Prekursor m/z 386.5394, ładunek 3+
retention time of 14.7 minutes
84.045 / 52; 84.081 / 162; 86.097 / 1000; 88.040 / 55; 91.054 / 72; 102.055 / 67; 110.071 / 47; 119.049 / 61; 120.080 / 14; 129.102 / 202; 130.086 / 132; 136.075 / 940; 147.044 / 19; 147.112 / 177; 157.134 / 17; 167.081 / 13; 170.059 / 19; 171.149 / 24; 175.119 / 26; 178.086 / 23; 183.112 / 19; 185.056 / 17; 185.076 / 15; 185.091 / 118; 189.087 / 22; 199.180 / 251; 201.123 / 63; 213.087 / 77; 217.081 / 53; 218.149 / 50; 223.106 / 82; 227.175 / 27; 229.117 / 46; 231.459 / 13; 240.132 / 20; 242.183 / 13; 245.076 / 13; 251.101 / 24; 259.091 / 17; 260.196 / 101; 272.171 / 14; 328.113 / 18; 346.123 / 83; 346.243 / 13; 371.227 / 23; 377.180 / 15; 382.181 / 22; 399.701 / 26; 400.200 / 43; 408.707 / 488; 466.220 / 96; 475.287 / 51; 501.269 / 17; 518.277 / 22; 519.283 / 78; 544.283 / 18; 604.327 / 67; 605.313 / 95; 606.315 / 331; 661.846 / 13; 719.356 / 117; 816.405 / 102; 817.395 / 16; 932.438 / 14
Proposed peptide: IIDPDEEKAK
Probability: 0.99
Molecular formula: C50H84N12O19
Monoisotopic mass: 1156.5976 Da
Error: -1.0 ppm
Matched intensity: 60%
Backbone bonds with an ion: 8 of 9
Residues whose order the peaks leave open: none
Peak annotations: 147.112 -> y1 | 218.149 -> y2 | 346.243 -> y3 | 475.287 -> y4 | 604.327 -> y5 | 719.356 -> y6 | 816.405 -> y7 | 408.707 -> y7++ | 466.220 -> y8++ | 227.175 -> b2 | 129.102 -> y1-H2O | 130.086 -> y1-NH3 | 201.123 -> y2-NH3 | 399.701 -> y7-H2O++ | 199.180 -> a2 | 185.091 -> DP-CO internal | 213.087 -> DP internal | 217.081 -> DE-CO internal | 229.117 -> ID internal | 245.076 -> DE internal | 259.091 -> EE internal | 328.113 -> DPD internal | 84.045 -> immonium E-H2O | 84.081 -> immonium K-NH3 | 86.097 -> immonium L/I | 88.040 -> immonium D | 102.055 -> immonium E

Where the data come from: Derived from Homo sapiens. Recorded for this sample: strain: K562; treatment: none (nuclear proteome); extract: nuclear extract, FASP digest; method: label-free, SAX fractionation; fraction: SAX pH 6. Proteolysis was carried out with trypsin. The experiment used HCD for fragmentation.